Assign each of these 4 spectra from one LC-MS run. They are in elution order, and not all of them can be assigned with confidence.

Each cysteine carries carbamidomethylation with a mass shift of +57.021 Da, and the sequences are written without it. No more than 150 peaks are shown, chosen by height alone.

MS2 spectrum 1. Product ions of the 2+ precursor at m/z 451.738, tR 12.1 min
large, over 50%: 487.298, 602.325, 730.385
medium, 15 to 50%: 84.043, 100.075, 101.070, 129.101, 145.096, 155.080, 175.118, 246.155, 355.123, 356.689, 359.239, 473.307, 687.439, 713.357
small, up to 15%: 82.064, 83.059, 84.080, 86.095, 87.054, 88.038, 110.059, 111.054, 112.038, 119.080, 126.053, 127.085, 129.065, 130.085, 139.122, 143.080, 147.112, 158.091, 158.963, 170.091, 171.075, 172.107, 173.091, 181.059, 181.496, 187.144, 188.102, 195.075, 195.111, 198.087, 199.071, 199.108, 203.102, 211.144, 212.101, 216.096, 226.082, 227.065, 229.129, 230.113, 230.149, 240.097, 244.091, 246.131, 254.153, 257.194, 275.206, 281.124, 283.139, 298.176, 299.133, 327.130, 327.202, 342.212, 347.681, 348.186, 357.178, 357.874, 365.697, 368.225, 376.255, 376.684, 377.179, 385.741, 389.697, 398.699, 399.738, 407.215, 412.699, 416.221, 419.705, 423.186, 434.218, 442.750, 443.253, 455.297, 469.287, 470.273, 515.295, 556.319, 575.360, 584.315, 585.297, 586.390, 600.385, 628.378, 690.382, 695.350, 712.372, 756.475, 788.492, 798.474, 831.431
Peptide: ATQN[+0.9840]QLAR (99%)
Theoretical neutral mass: 901.4617 Da | Matched intensity: 51%
Fragment annotation:
  602.325 y5+
  730.385 y6+
  487.298 y4+
  145.096 a2+
  246.155 y2+
  359.239 y3+
  713.357 y6-NH3+
  175.118 y1+
  84.043 imm. Q-NH3
  101.070 imm. Q
  155.080 b2-H2O+
  173.091 b2+
  216.096 int QN[+0.9840]-CO
  244.091 int QN[+0.9840]
  470.273 y4-NH3+
  86.095 imm. L/I
  230.113 int TQ
  585.297 y5-NH3+
  212.101 int TQ-H2O
  158.091 y1-NH3+
  357.178 y6-NH3++
  365.697 y6++
  229.129 y2-NH3+
  283.139 b3-H2O+
  416.221 y7++
  469.287 y4-H2O+
  342.212 y3-NH3+
  831.431 y7+
  407.215 y7-H2O++

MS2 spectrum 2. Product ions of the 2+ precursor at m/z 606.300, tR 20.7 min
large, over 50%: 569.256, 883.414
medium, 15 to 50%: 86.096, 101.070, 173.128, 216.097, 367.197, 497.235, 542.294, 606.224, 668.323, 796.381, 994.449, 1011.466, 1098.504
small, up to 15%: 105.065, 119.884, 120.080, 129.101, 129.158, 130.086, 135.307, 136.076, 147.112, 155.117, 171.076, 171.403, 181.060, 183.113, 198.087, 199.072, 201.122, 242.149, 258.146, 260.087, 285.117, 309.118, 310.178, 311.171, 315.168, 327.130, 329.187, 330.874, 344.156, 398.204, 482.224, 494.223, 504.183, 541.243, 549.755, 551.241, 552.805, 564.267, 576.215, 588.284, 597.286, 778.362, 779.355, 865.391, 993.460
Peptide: LSQSQVSN[+0.9840]GYK (99%)
Theoretical neutral mass: 1210.5830 Da | Matched intensity: 75%
Fragment annotation:
  883.414 y8+
  569.256 y5+
  668.323 y6+
  497.235 y9-H2O++
  367.197 y3+
  1098.504 y10+
  796.381 y7+
  216.097 int SQ
  173.128 a2+
  1011.466 y9+
  994.449 y9-NH3+
  101.070 imm. Q
  86.096 imm. L/I
  147.112 y1+
  201.122 b2+
  779.355 y7-NH3+
  482.224 y4+
  129.101 y1-H2O+
  541.243 y10-NH3++
  311.171 b3-H2O+
  183.113 b2-H2O+
  130.086 y1-NH3+
  136.076 imm. Y
  551.241 y5-H2O+
  198.087 int SQ-H2O
  993.460 y9-H2O+
  398.204 b4-H2O+
  315.168 int SQV
  549.755 y10++
  310.178 y2+
  344.156 int QSQ
  260.087 int SN[+0.9840]G

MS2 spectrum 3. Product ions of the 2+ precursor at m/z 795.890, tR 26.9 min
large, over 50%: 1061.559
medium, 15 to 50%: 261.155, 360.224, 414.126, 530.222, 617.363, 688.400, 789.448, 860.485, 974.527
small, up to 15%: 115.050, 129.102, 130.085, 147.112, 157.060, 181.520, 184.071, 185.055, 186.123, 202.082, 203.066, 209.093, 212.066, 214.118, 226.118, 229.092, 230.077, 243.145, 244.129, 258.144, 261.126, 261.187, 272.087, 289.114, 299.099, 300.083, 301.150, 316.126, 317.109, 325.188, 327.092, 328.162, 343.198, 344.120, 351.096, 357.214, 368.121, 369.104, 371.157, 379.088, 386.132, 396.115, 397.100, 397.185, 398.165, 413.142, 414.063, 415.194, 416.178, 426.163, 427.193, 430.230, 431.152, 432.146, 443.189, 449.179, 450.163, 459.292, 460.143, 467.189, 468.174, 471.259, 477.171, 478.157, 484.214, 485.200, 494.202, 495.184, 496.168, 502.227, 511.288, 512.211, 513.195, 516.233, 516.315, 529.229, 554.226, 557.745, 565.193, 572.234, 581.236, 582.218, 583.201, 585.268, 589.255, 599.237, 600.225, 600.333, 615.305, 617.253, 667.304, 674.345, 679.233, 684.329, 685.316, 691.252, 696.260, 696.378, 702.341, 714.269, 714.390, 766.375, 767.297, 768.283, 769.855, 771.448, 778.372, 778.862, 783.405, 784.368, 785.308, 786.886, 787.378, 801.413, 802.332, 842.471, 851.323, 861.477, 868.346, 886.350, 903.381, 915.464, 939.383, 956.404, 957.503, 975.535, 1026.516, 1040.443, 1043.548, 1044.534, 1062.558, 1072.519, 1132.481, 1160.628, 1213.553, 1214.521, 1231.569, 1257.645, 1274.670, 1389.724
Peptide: SNN[+0.9840]NVSNATATGVVNK (55%); alternatively SN[+0.9840]NNVSNATATGVVNK (40%)
The fragments leave the site open.
Fragment annotation, assuming the first:
  1061.559 y11+
  789.448 y8+
  974.527 y10+
  261.155 y2+
  860.485 y9+
  360.224 y3+
  414.126 b4-NH3+
  617.363 y6+
  688.400 y7+
  530.222 b5+
  502.227 a5+
  1160.628 y12+
  513.195 b5-NH3+
  516.315 y5+
  317.109 b3+
  431.152 b4+
  1274.670 y13+
  1062.558 y11+ isotope
  413.142 b4-H2O+
  1043.548 y11-H2O+
  787.378 parent-NH3++
  512.211 b5-H2O+
  129.102 y1-H2O+
  1044.534 y11-NH3+
  785.308 b8-NH3+
  147.112 y1+
  344.120 int NN[+0.9840]N
  459.292 y4+
  802.332 b8+
  230.077 int NN[+0.9840]
  244.129 y2-NH3+
  299.099 b3-H2O+
  617.253 b6+
  214.118 int NV
  600.225 b6-NH3+
  186.123 int NV-CO
  443.189 int NN[+0.9840]NV
  714.269 b7-NH3+
  975.535 y10+ isotope
  130.085 y1-NH3+
  903.381 b9+
  786.886 parent-H2O++
  1257.645 y13-NH3+
  300.083 b3-NH3+
  184.071 b2-H2O+
  202.082 b2+
  599.237 b6-H2O+
  415.194 int NVSN
  343.198 y3-NH3+
  600.333 y6-NH3+
  1214.521 b13-NH3+
  289.114 a3+
  1132.481 b12+
  842.471 y9-H2O+
  301.150 int NVS
  957.503 y10-NH3+
  886.350 b9-NH3+
  956.404 b10-H2O+
  416.178 int N[+0.9840]NVS
  243.145 y2-H2O+
  185.055 b2-NH3+
  258.144 int TGV
  357.214 int TGVV
  589.255 a6+
  1213.553 b13-H2O+

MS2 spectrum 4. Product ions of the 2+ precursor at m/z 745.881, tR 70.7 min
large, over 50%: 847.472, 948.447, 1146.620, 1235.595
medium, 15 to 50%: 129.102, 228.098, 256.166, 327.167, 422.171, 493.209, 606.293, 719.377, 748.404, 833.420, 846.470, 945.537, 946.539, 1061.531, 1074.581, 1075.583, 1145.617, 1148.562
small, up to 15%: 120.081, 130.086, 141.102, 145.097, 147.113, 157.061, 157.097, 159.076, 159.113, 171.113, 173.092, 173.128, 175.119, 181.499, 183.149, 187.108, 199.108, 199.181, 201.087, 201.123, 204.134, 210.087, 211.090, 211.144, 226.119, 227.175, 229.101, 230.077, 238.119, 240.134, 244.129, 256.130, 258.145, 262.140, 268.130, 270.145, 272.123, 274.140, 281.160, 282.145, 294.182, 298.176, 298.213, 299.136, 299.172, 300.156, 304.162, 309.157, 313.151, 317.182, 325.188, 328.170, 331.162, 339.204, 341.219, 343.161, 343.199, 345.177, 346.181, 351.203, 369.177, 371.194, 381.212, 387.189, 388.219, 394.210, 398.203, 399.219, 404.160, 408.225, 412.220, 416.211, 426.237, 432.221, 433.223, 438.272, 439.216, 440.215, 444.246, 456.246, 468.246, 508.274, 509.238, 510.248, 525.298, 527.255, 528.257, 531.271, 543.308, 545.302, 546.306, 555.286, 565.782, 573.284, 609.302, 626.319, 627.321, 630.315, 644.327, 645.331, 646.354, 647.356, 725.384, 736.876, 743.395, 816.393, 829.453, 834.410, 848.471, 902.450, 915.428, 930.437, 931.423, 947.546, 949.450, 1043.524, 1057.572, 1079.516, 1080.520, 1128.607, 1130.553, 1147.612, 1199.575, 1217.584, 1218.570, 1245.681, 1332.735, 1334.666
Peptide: GVVSSLN[+0.9840]NLLACDK (95%)
Theoretical neutral mass: 1489.7446 Da | Matched intensity: 45%
Fragment annotation:
  948.447 y8+
  1235.595 y11+
  493.209 y4+
  1061.531 y9+
  129.102 a2+
  1148.562 y10+
  422.171 y3+
  833.420 y7+
  606.293 y5+
  719.377 y6+
  256.166 b3+
  187.108 int VS
  256.130 int VSS-H2O
  157.097 b2+
  159.113 int VS-CO
  262.140 y2+
  1334.666 y12+
  343.199 b4+
  412.220 b5-H2O+
  1217.584 y11-H2O+
  531.271 y9++
  343.161 int LN[+0.9840]N
  931.423 y8-NH3+
  147.113 y1+
  173.128 int SL-CO
  325.188 b4-H2O+
  230.077 int N[+0.9840]N
  1130.553 y10-H2O+
  609.302 y11-H2O++
  130.086 y1-NH3+
  930.437 y8-H2O+
  456.246 int LN[+0.9840]NL
  201.123 int SL
  565.782 y10-H2O++
  199.181 int LL-CO
  949.450 y8+ isotope
  244.129 y2-H2O+
  816.393 y7-NH3+
  736.876 parent-H2O++
  1043.524 y9-H2O+
  227.175 int LL
  274.140 int VSS
  404.160 y3-H2O+
  341.219 int NLL
  1218.570 y11-NH3+
  298.213 int LLA

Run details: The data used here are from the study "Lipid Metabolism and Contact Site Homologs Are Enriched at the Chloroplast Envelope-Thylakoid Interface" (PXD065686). Species sampled: Lathyrus oleraceus. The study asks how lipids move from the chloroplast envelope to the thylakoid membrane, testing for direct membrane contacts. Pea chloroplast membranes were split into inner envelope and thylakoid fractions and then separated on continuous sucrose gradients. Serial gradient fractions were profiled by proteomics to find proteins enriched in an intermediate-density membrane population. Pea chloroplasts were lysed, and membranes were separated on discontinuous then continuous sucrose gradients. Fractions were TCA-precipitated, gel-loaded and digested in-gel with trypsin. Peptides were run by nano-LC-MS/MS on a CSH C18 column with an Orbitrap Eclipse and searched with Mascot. Sample details: material: chloroplast membrane fraction; extract: sucrose gradient membrane fraction, in-gel tryptic digest. Protease for the digest: trypsin. Mass spectrometer: Orbitrap Eclipse.